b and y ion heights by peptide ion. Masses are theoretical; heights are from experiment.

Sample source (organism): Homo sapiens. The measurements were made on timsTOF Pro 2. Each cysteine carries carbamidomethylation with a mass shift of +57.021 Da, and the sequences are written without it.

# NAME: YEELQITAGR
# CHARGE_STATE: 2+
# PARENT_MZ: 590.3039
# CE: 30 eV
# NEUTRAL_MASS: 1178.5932
| mz | relative abundance | Annotation |
| --- | --- | --- |
| 232.140 | 29 | y2 |
| 293.113 | 99 | b2 |
| 303.178 | 16 | y3 |
| 404.225 | 72 | y4 |
| 422.156 | 522 | b3 |
| 517.309 | 664 | y5 |
| 535.240 | 54 | b4 |
| 645.368 | 991 | y6 |
| 663.298 | 219 | b5 |
| 758.452 | 628 | y7 |
| 776.383 | 86 | b6 |
| 877.430 | 26 | b7 |
| 887.495 | 1000 | y8 |
| 948.467 | 7 | b8 |
| 1005.489 | 25 | b9 |
| 1016.537 | 215 | y9 |

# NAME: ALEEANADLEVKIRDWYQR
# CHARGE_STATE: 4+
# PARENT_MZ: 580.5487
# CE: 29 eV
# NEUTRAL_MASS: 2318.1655
| mz | relative abundance | Annotation |
| --- | --- | --- |
| 518.770 | 693 | y7 2+ |
| 632.352 | 536 | y9 2+ |
| 696.873 | 842 | y10 2+ |
| 753.415 | 536 | y11 2+ |
| 810.928 | 1000 | y12 2+ |
| 846.447 | 480 | y13 2+ |
| 903.468 | 465 | y14 2+ |
| 938.987 | 472 | y15 2+ |
| 1009.005 | 614 | b17 2+ |

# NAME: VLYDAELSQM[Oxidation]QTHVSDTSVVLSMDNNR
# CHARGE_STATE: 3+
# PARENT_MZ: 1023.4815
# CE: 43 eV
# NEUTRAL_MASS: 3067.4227
| mz | relative abundance | Annotation |
| --- | --- | --- |
| 403.205 | 568 | y3 |
| 491.250 | 508 | b4 |
| 562.287 | 339 | b5 |
| 649.272 | 864 | y5 |
| 691.330 | 458 | b6 |
| 736.304 | 525 | y6 |
| 804.414 | 475 | b7 |
| 849.388 | 652 | y7 |
| 891.446 | 424 | b8 |
| 948.457 | 331 | y8 |
| 967.944 | 102 | b17 2+ |
| 1025.470 | 551 | y18 2+ |
| 1047.525 | 576 | y9 |
| 1060.994 | 483 | b19 2+ |
| 1089.499 | 449 | y19 2+ |
| 1110.528 | 237 | b20 2+ |
| 1133.015 | 704 | y20 2+ |
| 1134.557 | 475 | y10 |
| 1167.070 | 763 | b21 2+ |
| 1189.557 | 593 | y21 2+ |
| 1254.079 | 322 | y22 2+ |
| 1289.597 | 1000 | y23 2+ |
| 1347.111 | 195 | y24 2+ |
| 1428.642 | 517 | y25 2+ |
| 1437.664 | 347 | y13 |

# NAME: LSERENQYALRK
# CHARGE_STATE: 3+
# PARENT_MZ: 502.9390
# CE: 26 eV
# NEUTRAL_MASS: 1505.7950
| mz | relative abundance | Annotation |
| --- | --- | --- |
| 416.298 | 812 | y3 |
| 429.209 | 1000 | b7 2+ |
| 487.335 | 913 | y4 |
| 650.398 | 565 | y5 |
| 653.847 | 725 | y10 2+ |
| 697.363 | 783 | y11 2+ |
| 729.353 | 884 | b6 |
| 857.411 | 638 | b7 |

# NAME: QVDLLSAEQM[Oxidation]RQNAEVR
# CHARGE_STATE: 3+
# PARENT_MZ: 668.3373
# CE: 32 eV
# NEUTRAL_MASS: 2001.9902
| mz | relative abundance | Annotation |
| --- | --- | --- |
| 274.187 | 684 | y2 |
| 343.161 | 573 | b3 |
| 456.245 | 573 | b4 |
| 574.285 | 282 | y9 2+ |
| 588.310 | 556 | y5 |
| 638.807 | 974 | y10 2+ |
| 674.325 | 795 | y11 2+ |
| 708.351 | 436 | b12 2+ |
| 716.369 | 256 | y6 |
| 717.841 | 778 | y12 2+ |
| 765.372 | 436 | b13 2+ |
| 774.383 | 487 | y13 2+ |
| 830.925 | 436 | y14 2+ |
| 856.441 | 393 | b8 |
| 888.439 | 1000 | y15 2+ |
| 937.973 | 547 | y16 2+ |